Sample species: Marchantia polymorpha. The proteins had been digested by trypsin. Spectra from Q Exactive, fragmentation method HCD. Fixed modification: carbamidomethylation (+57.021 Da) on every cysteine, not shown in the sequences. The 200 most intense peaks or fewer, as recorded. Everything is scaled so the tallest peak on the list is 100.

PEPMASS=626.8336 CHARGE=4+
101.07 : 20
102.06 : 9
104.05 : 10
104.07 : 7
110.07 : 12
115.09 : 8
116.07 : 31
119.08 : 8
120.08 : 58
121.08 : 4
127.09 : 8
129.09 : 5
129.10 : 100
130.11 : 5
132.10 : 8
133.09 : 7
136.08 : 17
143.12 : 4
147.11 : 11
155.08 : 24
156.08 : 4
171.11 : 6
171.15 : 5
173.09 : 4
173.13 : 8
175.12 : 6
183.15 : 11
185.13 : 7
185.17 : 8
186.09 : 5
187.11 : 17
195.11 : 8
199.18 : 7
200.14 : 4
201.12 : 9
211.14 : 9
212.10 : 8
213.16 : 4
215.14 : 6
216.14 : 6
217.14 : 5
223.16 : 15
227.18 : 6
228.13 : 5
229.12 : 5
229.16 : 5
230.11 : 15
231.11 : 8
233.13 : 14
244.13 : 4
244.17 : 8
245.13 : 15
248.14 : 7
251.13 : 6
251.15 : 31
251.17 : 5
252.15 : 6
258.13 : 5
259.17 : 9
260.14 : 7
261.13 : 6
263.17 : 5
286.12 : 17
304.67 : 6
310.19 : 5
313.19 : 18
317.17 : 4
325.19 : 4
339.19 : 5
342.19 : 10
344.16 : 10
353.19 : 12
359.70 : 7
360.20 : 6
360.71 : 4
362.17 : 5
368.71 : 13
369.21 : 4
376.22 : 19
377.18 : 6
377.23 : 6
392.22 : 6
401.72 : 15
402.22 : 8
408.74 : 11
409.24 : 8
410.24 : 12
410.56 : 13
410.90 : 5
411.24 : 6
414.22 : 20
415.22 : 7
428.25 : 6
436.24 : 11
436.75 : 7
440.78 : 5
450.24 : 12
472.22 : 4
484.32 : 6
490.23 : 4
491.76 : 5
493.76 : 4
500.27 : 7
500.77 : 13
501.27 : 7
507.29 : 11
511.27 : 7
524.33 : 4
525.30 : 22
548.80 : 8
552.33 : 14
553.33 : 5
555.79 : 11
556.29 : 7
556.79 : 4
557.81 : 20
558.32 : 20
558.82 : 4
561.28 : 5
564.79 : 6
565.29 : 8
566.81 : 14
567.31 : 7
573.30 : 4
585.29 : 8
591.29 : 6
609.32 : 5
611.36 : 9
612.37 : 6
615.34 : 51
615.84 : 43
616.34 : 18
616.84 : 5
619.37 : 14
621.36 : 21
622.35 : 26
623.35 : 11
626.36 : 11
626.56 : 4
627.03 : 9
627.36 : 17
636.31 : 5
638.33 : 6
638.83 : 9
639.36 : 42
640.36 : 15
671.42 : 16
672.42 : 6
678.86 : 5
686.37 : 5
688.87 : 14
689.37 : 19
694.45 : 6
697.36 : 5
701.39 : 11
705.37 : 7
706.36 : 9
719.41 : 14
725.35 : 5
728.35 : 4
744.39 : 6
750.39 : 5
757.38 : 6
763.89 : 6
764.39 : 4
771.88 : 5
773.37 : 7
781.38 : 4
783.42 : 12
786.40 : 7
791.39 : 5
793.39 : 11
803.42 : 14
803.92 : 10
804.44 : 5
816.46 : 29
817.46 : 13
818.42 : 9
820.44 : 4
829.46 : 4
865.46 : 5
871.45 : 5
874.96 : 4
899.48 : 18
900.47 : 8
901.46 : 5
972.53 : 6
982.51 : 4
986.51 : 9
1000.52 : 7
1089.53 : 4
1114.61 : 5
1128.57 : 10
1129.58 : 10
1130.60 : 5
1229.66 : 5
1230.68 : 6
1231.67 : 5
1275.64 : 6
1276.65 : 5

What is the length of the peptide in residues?
The peptide has 23 residues.

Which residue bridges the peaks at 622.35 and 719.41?
The gap comes to 97.06. The residue that fits is proline (P), residue mass 97.05.

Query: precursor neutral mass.
The m/z less the proton mass (1.00728), all multiplied by 4, is 2503.305 Da.

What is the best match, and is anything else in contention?
ANRPLSPYTQFPGMKPPPPPSKP
Chance of being right: 99%
Not ruled out: nothing close

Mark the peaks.
116.07 y1 +P
244.17 y2 +K
428.25 y4 +PS
525.30 y5 +P
622.35 y6 +P
719.41 y7 +P
816.46 y8 +P
408.74 y8++
566.81 y11++ +GMK
1229.66 y12 +P
615.34 y12++
410.56 y12+++
688.87 y13++ +F
803.42 y15++ +TQ
689.37 y19+++
186.09 b2 +AN
342.19 b3 +R
552.33 b5 +PL
639.36 b6 +S
368.71 b7++ +P
899.48 b8 +Y
450.24 b8++
1000.52 b9 +T
500.77 b9++
1128.57 b10 +Q
564.79 b10++
1275.64 b11 +F
638.33 b11++
313.19 y3-H2O
410.24 y4-H2O
507.29 y5-H2O
701.39 y7-H2O
1114.61 y11-H2O
557.81 y11-H2O++
744.39 y14-NH3++
621.36 b6-H2O
359.70 b7-H2O++
982.51 b9-H2O
491.76 b9-H2O++
555.79 b10-H2O++
706.36 b13-H2O++
771.88 b14-H2O++
524.33 a5
611.36 a6
972.53 a9
127.09 int. PG-CO
155.08 int. PG
173.13 int. LS-CO
183.15 int. PL-CO
195.11 int. PP
201.12 int. LS
211.14 int. PL
212.10 int. TQ-H2O
216.14 int. SK
217.14 int. FP-CO
230.11 int. TQ
233.13 int. PY-CO
245.13 int. FP
260.14 int. MK
261.13 int. PY
286.12 int. PGM
317.17 int. GMK
344.16 int. PYT-H2O
362.17 int. PYT
377.18 int. TQF
414.22 int. PGMK
490.23 int. PYTQ
511.27 int. PGMKP
573.30 int. PPPPPS
101.07 Q immonium
104.05 M immonium
120.08 F immonium
136.08 Y immonium
121.08 F immonium iso1
360.20 b7-H2O++ iso1
360.71 b7-H2O++ iso2
369.21 b7++ iso1
409.24 y8++ iso1
410.90 y12+++ iso1
411.24 y4-H2O iso1
415.22 int. PGMK iso1
501.27 b9++ iso1
553.33 b5 iso1
556.29 b10-H2O++ iso1
558.32 y11-H2O++ iso1
558.82 y11-H2O++ iso2
567.31 y11++ iso1
612.37 a6 iso1
615.84 y12++ iso1
616.34 y12++ iso2
616.84 y12++ iso3
638.83 b11++ iso1
640.36 b6 iso1
803.92 y15++ iso1
1129.58 b10 iso1
1276.65 b11 iso1

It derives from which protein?
Rhodanese domain-containing protein (AXG93_115s1530, A0A176W7L3), residues 564 to 586; number of other genes with the same peptide: 1.

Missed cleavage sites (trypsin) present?
No missed sites.